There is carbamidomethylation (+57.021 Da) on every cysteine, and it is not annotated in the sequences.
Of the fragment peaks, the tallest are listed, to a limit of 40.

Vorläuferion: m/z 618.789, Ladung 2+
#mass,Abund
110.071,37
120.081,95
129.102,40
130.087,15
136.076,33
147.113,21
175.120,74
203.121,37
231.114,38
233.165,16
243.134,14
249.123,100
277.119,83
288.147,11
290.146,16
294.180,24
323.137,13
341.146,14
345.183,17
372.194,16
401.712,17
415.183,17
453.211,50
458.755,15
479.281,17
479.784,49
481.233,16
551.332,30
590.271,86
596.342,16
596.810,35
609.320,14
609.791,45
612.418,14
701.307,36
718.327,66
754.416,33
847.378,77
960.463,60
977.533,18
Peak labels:
175.120 y1 +R
290.146 y2 +D
453.211 y3 +Y
590.271 y4 +H
718.327 y5 +Q
847.378 y6 +E
960.463 y7 +L
277.119 b2 +EF
701.307 y5-NH3
415.183 y6-H2O++
372.194 b3-H2O
249.123 a2
609.791 p-H2O++
243.134 internal LE
110.071 imm. H
120.081 imm. F
136.076 imm. Y
Ranked matches:
1) EFLEQHYDR: 99%
PTMs: none
Chemical formula: C55H77N15O18
Calculated monoisotopic mass: 1235.5571 Da
Explained intensity: 63%
Bonds covered: 7 of 8
Protein: Calcium-binding protein 39 (CAB39, Q9Y376)
Location: 201-209
Species: Homo sapiens
Precursor neutral mass: 1235.563 Da

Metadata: Derived from Homo sapiens. Fragmentation type: HCD.